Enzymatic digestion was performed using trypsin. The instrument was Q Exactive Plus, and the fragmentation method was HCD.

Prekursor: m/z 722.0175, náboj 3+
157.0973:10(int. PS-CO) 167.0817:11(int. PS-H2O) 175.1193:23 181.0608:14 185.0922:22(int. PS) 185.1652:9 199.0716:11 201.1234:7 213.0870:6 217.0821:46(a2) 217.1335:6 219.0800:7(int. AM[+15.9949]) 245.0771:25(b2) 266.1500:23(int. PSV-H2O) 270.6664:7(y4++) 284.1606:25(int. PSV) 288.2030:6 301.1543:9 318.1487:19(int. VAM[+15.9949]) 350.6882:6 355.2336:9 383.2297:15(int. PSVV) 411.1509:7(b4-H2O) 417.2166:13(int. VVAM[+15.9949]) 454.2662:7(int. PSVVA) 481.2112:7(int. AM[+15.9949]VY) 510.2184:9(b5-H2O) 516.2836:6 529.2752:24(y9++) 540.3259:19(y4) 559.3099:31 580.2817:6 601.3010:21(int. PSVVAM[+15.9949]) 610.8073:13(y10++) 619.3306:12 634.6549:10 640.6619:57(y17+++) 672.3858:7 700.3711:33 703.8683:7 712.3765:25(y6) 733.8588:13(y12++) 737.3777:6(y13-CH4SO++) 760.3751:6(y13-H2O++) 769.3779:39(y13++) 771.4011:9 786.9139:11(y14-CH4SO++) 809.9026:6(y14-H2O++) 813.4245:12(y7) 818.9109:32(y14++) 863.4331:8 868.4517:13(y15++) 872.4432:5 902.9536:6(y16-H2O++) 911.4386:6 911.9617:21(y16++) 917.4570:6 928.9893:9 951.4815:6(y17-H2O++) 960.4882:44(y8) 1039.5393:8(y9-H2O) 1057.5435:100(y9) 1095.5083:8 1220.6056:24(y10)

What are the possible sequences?
1. DEPSVVAM[+15.9949]VYPFTGDHKQK [99%]